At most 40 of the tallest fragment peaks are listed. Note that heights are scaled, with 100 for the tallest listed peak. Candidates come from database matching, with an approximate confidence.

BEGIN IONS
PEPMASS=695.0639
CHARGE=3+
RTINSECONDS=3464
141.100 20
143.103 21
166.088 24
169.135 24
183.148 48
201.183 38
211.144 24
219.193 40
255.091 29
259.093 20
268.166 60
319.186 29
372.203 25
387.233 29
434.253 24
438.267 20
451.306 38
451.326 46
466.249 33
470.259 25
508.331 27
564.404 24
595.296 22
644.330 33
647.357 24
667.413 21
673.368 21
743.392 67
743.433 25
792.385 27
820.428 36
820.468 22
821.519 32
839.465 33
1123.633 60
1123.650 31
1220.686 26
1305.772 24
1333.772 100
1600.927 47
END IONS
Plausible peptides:
  [+304.2054]-DSHVPVLAPLPIGFAVF - secure, 99%
PTMs: an iTRAQ 8-plex tag on the N-terminus
Formula: C94[13C]7H155N22[15N]O24
Calculated monoisotopic mass: 2082.1821 Da
Measured neutral mass: 2082.170 Da
Fragment ions: 166.088 -> y1 | 268.166 -> int(PIG) | 372.203 -> b4^2 | 470.259 -> b6^2 | 644.330 -> b3 | 743.392 -> b4 | 1123.633 -> b8 | 1220.686 -> b9 | 1305.772 -> a10 | 1333.772 -> b10 | 1600.927 -> b13

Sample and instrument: Source species: Arachis hypogaea. Conditions of this sample: run type: fraction series; material: shell; extract: high-pH reversed-phase peptide fraction; itraq channels: mixed treatment conditions. The proteins had been digested by trypsin. MS used: TripleTOF 5600.